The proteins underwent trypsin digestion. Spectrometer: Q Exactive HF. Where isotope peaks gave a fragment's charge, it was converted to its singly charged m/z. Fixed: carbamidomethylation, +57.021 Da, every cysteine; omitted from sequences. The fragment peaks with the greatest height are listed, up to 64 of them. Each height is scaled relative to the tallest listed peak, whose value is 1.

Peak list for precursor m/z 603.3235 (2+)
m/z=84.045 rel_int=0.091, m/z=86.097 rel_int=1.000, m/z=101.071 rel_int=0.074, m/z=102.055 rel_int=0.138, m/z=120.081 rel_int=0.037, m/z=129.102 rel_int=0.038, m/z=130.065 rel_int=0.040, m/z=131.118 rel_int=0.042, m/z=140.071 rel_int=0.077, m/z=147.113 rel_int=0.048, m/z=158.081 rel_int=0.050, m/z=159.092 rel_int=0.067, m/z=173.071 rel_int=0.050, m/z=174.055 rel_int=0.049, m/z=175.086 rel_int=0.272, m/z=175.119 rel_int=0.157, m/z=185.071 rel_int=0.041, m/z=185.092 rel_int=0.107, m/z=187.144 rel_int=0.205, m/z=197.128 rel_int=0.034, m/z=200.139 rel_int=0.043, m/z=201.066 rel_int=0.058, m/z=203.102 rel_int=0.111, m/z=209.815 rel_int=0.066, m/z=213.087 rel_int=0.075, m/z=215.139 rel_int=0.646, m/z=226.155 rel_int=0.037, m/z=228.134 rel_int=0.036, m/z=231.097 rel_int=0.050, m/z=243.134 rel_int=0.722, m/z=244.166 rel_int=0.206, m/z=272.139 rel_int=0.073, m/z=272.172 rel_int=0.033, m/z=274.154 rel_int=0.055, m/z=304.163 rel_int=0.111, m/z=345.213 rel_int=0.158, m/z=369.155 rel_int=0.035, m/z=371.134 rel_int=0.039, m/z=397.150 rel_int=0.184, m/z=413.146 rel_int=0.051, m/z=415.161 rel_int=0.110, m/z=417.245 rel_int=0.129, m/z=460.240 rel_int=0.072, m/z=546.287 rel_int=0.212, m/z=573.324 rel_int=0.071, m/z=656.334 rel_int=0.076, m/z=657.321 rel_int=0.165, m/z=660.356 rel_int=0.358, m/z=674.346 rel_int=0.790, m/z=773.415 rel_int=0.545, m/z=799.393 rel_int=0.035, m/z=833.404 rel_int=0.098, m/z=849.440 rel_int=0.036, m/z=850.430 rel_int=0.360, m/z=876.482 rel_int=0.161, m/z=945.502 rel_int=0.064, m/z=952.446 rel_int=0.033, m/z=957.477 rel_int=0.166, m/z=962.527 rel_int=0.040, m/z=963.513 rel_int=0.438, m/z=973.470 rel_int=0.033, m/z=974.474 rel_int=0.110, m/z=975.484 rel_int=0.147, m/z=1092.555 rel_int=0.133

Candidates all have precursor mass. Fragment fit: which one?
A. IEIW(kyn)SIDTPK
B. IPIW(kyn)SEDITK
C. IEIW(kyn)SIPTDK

(A)
Compare the matched b and y ions: 11 for A, 2 for B and 9 for C.

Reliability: 90%
Identified fragments: {"y_1": 147.113, "y_2": 244.166, "y_3": 345.213, "y_4": 460.240, "y_5": 573.324, "y_6": 660.356, "y_7": 850.430, "y_8": 963.513, "y_9": 1092.555, "b_2": 243.134, "b_4": 546.287, "y_1-H2O": 129.102, "y_2-H2O": 226.155, "y_7-NH3": 833.404, "y_8-H2O": 945.502, "a_2": 215.139, "internal IW(kyn)": 304.163, "immonium E-H2O": 84.045, "immonium L/I": 86.097, "immonium E": 102.055, "immonium W": 159.092}